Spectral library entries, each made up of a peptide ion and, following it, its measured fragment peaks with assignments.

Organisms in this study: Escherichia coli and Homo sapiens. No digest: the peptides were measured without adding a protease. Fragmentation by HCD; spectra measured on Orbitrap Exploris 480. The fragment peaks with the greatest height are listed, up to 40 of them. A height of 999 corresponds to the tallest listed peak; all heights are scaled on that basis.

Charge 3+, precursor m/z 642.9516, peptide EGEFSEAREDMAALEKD
```text
- (1350.601 78)
- (1203.532 131)
- (1132.456 120) (b10-H2O+)
- (1074.492 88)
- (987.459 89)
- (984.463 139)
- (961.402 108)
- (871.380 129)
- (813.907 288)
- (806.369 186) (y14++)
- (765.380 65)
- (732.836 398) (y13++)
- (689.318 171) (y12++)
- (688.282 85)
- (646.342 100) (y6+)
- (627.370 74)
- (624.799 123) (y11++)
- (575.305 139) (y5+)
- (504.269 98) (y4+)
- (399.166 82)
- (391.183 134) (y3+)
- (373.172 96) (y3-H2O+)
- (298.104 187) (b3-H2O+)
- (270.109 96)
- (262.140 374) (y2+)
- (243.135 78) (internal-LE)
- (240.135 294)
- (231.114 73)
- (223.108 192)
- (203.139 121)
- (187.072 109) (b2+)
- (169.061 229) (b2-H2O+)
- (157.134 66)
- (141.066 81)
- (136.076 173)
- (132.102 100)
- (130.050 124)
- (129.102 999)
- (120.081 918) (imm. F)
- (110.071 190)
```
Match probability: 0.99

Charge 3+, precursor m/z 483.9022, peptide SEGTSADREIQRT
```text
- (958.455 17)
- (854.222 18)
- (828.505 53)
- (715.421 134)
- (689.190 25)
- (681.835 77) (y12++)
- (672.828 74) (y12-H2O++)
- (622.303 18)
- (617.313 999) (y11++)
- (608.307 97) (y11-H2O++)
- (595.296 20)
- (588.802 85) (y10++)
- (587.370 31)
- (586.310 30)
- (566.789 155)
- (557.782 37)
- (538.278 156) (y9++)
- (494.763 51) (y8++)
- (459.244 22) (y7++)
- (433.752 40)
- (404.226 21) (y3+)
- (401.730 71) (y6++)
- (383.230 21)
- (361.198 21)
- (274.103 22) (b3+)
- (259.140 17) (y2-NH3+)
- (251.150 88)
- (223.155 64)
- (217.082 202) (b2+)
- (199.072 17) (b2-H2O+)
- (189.087 420) (a2+)
- (172.060 18)
- (171.076 124)
- (159.076 19) (internal-GT)
- (154.050 95)
- (144.065 22)
- (136.075 19)
- (129.102 83)
- (126.055 76)
- (110.071 107)
```
Match probability: 0.99

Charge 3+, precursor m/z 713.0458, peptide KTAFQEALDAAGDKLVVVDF
```text
- (1318.631 119) (b13+)
- (1180.529 223)
- (1163.510 150)
- (1162.527 121)
- (1146.565 174)
- (1075.537 125) (b10+)
- (1004.506 177) (b9+)
- (994.448 465)
- (977.423 183)
- (959.411 72)
- (890.492 75)
- (889.477 122) (b8+)
- (880.407 150)
- (879.477 99) (b17++)
- (829.942 242) (b16++)
- (815.951 103)
- (780.410 200) (b15++)
- (776.393 167) (b7+)
- (771.406 87) (b15-H2O++)
- (705.360 97) (b6+)
- (683.411 74)
- (612.375 77)
- (590.768 68)
- (513.304 69)
- (281.114 471) (y2+)
- (263.103 91) (y2-H2O+)
- (246.076 89)
- (245.186 184)
- (235.108 120)
- (221.092 69)
- (215.103 128) (internal-VD)
- (203.066 69)
- (183.149 143)
- (167.020 79)
- (166.086 541) (y1+)
- (159.092 999)
- (136.076 145)
- (130.065 205)
- (129.102 370)
- (120.081 531) (imm. F)
```
Match probability: 0.99

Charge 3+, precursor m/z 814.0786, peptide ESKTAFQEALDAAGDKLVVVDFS
```text
- (1220.587 79) (b11+)
- (1105.554 61) (b10+)
- (1094.568 171) (b21++)
- (1085.571 54) (b21-H2O++)
- (1083.569 70)
- (992.467 98) (b9+)
- (988.534 62)
- (987.514 105) (b19++)
- (982.536 86)
- (974.470 60) (b9-H2O+)
- (968.540 70)
- (937.986 165) (b18++)
- (929.473 77) (b18-NH3++)
- (928.974 60) (b18-H2O++)
- (921.432 61) (b8+)
- (903.430 60) (b8-H2O+)
- (897.507 55)
- (888.447 147) (b17++)
- (879.441 75) (b17-H2O++)
- (869.474 61)
- (826.471 87)
- (792.392 58) (b7+)
- (770.406 61)
- (683.412 61)
- (664.330 56) (b6+)
- (646.318 77) (b12++)
- (612.375 71)
- (350.134 79) (y3-H2O+)
- (314.173 70) (internal-EAL)
- (295.166 54)
- (263.103 149) (internal-DF)
- (253.119 222) (y2+)
- (235.108 341) (y2-H2O+)
- (215.103 53) (b4-NH3++)
- (167.020 96)
- (136.076 226)
- (134.994 54)
- (129.102 307)
- (120.081 999) (imm. F)
- (110.071 72)
```
Match probability: 0.99